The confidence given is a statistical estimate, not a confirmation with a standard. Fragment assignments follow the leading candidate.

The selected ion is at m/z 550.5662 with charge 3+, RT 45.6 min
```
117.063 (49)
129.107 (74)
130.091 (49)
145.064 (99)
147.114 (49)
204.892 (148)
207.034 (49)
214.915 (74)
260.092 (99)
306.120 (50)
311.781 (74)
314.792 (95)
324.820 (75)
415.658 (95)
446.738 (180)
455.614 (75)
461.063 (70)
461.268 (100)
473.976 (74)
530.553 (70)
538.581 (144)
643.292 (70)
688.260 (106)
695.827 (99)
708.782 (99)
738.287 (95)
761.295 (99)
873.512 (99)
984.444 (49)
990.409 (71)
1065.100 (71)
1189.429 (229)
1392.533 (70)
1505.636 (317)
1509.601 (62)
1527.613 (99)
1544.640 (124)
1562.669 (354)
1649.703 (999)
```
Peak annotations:
147.114 y1
260.092 b3
461.268 y4
643.292 y11-H2O++
738.287 b7
1189.429 b11
1505.636 y13
1544.640 y14-H2O
1562.669 y14
1649.703 precursor
Leading candidate: SGDSEVYQLGDVSQK plus a calcium ion in place of two protons (+37.947 Da), site not determined (long shot, 30%)
Observed mass: 1648.677 Da

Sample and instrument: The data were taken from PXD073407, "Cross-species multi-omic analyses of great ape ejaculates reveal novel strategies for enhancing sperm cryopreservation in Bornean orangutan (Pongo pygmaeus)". Species in the dataset: Pan troglodytes and Pongo pygmaeus. Sample details: material: sperm cells. Digestion enzyme: trypsin. MS/MS acquired on Orbitrap Fusion.